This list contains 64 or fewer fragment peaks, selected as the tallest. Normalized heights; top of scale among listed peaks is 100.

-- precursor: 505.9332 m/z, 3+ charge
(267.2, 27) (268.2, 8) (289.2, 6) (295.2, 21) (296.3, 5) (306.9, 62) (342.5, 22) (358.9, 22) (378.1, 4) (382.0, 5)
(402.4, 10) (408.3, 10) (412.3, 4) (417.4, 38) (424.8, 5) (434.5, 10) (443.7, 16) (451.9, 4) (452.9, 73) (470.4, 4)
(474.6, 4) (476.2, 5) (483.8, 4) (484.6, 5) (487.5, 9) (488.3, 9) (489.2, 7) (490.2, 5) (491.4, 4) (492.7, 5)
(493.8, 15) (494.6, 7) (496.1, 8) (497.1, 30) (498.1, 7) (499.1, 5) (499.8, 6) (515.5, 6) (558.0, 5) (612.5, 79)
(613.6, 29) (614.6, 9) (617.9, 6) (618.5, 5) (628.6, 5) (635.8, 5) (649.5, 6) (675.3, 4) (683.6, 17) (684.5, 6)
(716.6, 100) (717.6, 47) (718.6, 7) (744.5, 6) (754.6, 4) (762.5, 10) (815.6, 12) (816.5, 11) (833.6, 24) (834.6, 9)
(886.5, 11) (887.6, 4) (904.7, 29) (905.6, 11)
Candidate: EDFEQLAAPLLNR
Match probability: 99%
Mods: none
Theoretical neutral mass: 1514.7729 Da
Mass error: +3.2 ppm
Share of listed intensity explained: 50%
Cleavages seen: 7 of 12
Observed mass: 1514.778 Da
Order not fixed by the main ion series: E1-Q5, N12-R13
Annotation:
| m/z | ion |
|---|---|
| 289.2 | y2 |
| 306.9 | y5++ |
| 342.5 | y6++ |
| 378.1 | y7++ |
| 402.4 | y3 |
| 417.4 | b7++ |
| 434.5 | y8++ |
| 452.9 | b8++ |
| 515.5 | y4 |
| 558.0 | b10++ |
| 612.5 | y5 |
| 613.6 | y5 13C |
| 649.5 | b5 |
| 683.6 | y6 |
| 684.5 | y6 13C |
| 754.6 | y7 |
| 762.5 | b6 |
| 833.6 | b7 |
| 834.6 | b7 13C |
| 886.5 | b8-H2O |
| 887.6 | b8-H2O 13C |
| 904.7 | b8 |
| 905.6 | b8 13C |

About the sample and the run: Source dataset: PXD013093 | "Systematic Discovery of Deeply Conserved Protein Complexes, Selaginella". The sample material stems from Selaginella moellendorffii. Sample conditions: run type: fraction series; material: green tissue; extract: native protein extract, size exclusion chromatography; fraction: SEC fraction 20. The protease used was trypsin. The instrument was Orbitrap Fusion Lumos. MS2 resolution: low (0.5 m/z tolerance).